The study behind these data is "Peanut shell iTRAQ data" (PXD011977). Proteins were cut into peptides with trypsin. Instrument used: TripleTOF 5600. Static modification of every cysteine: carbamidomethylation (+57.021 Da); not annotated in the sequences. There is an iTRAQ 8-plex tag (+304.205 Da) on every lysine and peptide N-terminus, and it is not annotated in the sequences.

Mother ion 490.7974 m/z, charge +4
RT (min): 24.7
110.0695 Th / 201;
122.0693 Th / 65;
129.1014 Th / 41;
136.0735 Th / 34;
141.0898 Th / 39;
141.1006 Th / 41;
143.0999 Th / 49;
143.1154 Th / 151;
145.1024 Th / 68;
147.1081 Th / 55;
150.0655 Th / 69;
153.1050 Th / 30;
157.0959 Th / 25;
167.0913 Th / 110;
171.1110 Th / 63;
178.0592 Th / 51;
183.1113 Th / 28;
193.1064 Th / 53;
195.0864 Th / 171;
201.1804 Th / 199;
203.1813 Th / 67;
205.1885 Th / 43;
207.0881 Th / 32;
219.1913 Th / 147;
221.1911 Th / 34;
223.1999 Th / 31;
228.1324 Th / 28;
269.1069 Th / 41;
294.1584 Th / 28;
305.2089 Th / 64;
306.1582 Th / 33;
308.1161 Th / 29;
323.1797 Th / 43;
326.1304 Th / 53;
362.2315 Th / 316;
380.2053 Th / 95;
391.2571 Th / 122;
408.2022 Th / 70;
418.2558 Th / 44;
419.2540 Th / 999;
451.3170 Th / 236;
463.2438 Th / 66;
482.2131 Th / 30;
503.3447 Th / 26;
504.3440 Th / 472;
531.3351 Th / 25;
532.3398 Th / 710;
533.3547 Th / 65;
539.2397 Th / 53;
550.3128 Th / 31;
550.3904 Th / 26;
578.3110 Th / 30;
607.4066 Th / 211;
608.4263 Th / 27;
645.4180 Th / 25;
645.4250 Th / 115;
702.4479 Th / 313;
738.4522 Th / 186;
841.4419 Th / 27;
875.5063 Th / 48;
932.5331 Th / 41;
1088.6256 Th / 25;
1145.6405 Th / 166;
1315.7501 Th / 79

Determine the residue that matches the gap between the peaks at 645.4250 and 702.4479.
The residue mass of glycine (G) is 57.0215, which matches the gap of 57.0229.

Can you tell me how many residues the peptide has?
It contains 15 residues.

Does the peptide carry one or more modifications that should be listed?
Negative.

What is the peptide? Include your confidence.
GGILGLGGVGHMGVK
Certainty: confident

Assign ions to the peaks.
* 110.0695 = imm H
* 129.1014 = int. GV-CO
* 157.0959 = int. GV
* 167.0913 = int. GH-CO
* 171.1110 = int. GI
* 195.0864 = int. GH
* 228.1324 = int. GLG
* 269.1069 = int. HM
* 294.1584 = int. VGH
* 326.1304 = int. GHM
* 362.2315 = b1
* 391.2571 = a2
* 419.2540 = b2
* 451.3170 = y1
* 504.3440 = a3
* 532.3398 = b3
* 533.3547 = y2-NH3
* 550.3904 = y2
* 607.4066 = y3
* 645.4250 = b4
* 702.4479 = b5
* 738.4522 = y4
* 875.5063 = y5
* 932.5331 = y6
* 1088.6256 = y8
* 1145.6405 = y9
* 1315.7501 = y11

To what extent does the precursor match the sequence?
That is an error of +2.8 ppm, since the calculated m/z is 490.7960.